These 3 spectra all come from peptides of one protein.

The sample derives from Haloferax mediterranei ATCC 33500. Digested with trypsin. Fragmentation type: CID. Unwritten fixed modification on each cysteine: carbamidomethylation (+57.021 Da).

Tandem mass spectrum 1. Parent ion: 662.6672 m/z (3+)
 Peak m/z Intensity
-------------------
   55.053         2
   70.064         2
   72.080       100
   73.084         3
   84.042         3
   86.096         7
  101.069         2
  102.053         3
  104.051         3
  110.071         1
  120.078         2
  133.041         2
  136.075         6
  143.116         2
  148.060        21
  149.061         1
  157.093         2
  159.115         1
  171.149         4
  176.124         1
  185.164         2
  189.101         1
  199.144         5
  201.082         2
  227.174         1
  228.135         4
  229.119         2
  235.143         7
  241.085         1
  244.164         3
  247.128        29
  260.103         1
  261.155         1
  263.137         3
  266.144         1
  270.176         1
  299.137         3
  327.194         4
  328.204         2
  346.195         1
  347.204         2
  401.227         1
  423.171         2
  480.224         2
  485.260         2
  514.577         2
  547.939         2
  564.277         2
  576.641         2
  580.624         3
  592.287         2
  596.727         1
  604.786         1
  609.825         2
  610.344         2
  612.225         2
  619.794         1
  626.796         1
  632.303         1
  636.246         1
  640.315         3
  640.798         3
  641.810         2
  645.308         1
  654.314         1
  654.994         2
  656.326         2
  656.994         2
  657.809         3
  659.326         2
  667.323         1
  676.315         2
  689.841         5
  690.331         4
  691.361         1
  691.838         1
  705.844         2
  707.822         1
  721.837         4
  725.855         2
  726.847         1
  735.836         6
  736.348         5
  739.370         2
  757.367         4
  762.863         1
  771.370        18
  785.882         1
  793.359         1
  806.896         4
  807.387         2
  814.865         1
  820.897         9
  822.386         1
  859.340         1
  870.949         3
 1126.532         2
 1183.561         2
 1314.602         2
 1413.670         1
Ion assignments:
y1 148.060
y2 247.128
y3 346.195
b2 263.137
b3 423.171
b9 1126.532
b10 1183.561
b10++ 592.287
b11 1314.602
b11++ 657.809
b12 1413.670
b13++ 735.836
b14++ 771.370
b15++ 820.897
y2-H2O 229.119
b13-H2O++ 726.847
b14-NH3++ 762.863
a2 235.143
parent-NH3+++ 656.994
int. VV-CO 171.149
int. VV 199.144
int. VGA 228.135
imm P 70.064
imm V 72.080
imm L/I 86.096
imm Q 101.069
imm E 102.053
imm M 104.051
imm H 110.071
imm C(cam) 133.041
imm Y 136.075
imm V isotope 73.084
y1 isotope 149.061
Best candidate: YVCVPHEQLGMVGAVVVE 0.99

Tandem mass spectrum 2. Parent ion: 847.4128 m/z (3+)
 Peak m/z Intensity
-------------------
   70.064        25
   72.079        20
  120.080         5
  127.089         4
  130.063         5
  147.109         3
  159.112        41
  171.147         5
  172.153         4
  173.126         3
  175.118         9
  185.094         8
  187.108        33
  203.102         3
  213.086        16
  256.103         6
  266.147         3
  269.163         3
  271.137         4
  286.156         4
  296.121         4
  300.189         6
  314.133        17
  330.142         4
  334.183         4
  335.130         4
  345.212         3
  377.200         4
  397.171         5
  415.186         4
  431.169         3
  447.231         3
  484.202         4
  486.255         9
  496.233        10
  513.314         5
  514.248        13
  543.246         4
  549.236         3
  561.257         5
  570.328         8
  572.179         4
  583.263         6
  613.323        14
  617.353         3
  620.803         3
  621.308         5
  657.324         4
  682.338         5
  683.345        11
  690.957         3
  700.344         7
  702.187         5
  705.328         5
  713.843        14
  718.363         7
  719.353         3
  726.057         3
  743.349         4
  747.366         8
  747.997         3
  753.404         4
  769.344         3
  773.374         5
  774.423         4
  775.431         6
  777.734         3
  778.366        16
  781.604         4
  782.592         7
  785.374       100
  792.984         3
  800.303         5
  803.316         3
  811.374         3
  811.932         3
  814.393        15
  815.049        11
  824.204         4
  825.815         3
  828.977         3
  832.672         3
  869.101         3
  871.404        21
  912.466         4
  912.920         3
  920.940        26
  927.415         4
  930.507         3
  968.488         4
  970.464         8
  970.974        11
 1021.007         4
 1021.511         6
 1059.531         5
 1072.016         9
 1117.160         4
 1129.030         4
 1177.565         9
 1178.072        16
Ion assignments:
y1 175.118
y6 753.404
y6++ 377.200
y9 968.488
y12++ 620.803
y13++ 713.843
y14++ 778.366
y15++ 871.404
y16++ 920.940
y17++ 970.464
y18++ 1021.007
y20++ 1129.030
y21++ 1177.565
y21+++ 785.374
b2 187.108
b7 700.344
y2-H2O 286.156
y8-H2O++ 447.231
y13-NH3++ 705.328
b3-H2O 266.147
b6-H2O 583.263
b7-H2O 682.338
a2 159.112
int. PDT-H2O 296.121
int. TVV 300.189
int. PDT 314.133
int. TGNG 330.142
int. PDTTV 514.248
imm P 70.064
imm V 72.079
y17++ isotope 970.974
y18++ isotope 1021.511
y21++ isotope 1178.072
Best candidate: VSPDTTVVWEWTGNGGTHNVVER 0.99

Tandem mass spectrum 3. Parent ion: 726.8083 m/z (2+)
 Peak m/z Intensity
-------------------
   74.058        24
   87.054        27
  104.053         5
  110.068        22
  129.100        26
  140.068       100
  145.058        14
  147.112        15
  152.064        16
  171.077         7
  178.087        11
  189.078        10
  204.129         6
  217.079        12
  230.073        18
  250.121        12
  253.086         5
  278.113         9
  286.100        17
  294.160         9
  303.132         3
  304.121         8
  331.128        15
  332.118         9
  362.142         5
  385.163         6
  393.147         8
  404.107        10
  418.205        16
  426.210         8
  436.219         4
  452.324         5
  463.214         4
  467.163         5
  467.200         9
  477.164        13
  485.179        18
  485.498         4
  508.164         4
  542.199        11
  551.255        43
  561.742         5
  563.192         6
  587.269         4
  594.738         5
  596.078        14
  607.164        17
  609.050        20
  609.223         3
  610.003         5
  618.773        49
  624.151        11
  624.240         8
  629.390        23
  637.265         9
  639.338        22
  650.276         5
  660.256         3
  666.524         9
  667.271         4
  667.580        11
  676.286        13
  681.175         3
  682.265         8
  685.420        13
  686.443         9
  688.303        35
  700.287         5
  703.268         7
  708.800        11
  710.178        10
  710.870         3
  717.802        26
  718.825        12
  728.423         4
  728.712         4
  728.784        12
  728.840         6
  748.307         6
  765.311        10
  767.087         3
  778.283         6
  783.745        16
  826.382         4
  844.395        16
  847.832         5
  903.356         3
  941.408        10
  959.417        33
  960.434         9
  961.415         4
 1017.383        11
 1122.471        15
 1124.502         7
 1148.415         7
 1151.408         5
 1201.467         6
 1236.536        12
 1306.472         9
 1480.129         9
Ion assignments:
y1 147.112
y2 204.129
y4 436.219
y5 551.255
y6 688.303
y8 844.395
y9 959.417
y10 1122.471
y10++ 561.742
y11 1236.536
y11++ 618.773
y12++ 676.286
b2 217.079
b3 331.128
b5 609.223
b7 765.311
b9 1017.383
b10 1148.415
b12 1306.472
y1-H2O 129.100
y4-H2O 418.205
y8-H2O 826.382
y9-H2O 941.408
y12-H2O++ 667.271
b4-NH3 477.164
a1 74.058
a3 303.132
parent-H2O++ 717.802
int. HDMT 485.179
int. DNYD 508.164
imm N 87.054
imm M 104.053
imm H 110.068
Best candidate: TDNYDGVHDMTGK 0.99

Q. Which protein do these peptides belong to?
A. Halocyanin (hcp5, I3R3N3).

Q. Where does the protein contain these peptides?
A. TDNYDGVHDMTGK (60-72), VSPDTTVVWEWTGNGGTHNVVER (98-120), YVCVPHEQLGMVGAVVVE (149-166).

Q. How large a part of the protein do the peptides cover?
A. The coverage comes to 54 of 166 residues, or 33%.